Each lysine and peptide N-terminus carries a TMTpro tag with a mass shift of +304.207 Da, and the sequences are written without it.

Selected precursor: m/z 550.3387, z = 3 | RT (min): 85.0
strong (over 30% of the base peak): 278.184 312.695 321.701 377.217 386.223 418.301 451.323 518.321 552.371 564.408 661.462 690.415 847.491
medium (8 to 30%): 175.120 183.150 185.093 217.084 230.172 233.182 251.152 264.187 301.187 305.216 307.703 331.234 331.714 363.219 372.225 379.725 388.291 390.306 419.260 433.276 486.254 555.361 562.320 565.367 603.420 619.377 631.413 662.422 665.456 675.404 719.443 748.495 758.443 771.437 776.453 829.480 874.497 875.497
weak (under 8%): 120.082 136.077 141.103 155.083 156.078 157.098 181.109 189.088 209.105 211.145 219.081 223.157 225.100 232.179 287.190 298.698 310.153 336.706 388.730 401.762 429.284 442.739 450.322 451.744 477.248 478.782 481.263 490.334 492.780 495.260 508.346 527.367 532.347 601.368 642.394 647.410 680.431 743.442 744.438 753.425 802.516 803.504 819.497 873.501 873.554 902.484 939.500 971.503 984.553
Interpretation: QELTAHLTK
ID confidence: confident
Mods: only the fixed ones | Calculated mass: 1647.9805 Da | Precursor mass error: +8.3 ppm | Explained intensity: 25% | Bond coverage: 8 of 8 | From protein: RUN domain-containing protein 3B (Rundc3b, D3YUQ5) | Location: 332-340 | Measured neutral mass: 1647.994 Da | Order not shown by the fragments: none
Assignments:
y1	451.32
y2	552.37
y3	665.46
y4	802.52
y4(2+)	401.76
y5	873.55
b1	433.28
b2	562.32
b3	675.40
b4	776.45
b5	847.49
b6	984.55
b6(2+)	492.78
b4-H2O	758.44
b5-H2O	829.48
a3	647.41
a5	819.50
internal-TAH	310.15
tag ion	305.22
Looks chimeric with: IHSEMSPLK (3+), giving b2 555.36, y2 564.41, b3 642.39, y3 661.46, y4 748.50, b4 771.44, b5 902.48

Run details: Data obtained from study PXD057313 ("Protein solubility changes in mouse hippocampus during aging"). Sample source (organism): Mus musculus. The sample: run type: fraction series; material: hippocampus; fraction: 6. Digestion protease: trypsin. Instrument: Orbitrap Exploris 480; fragmentation: HCD.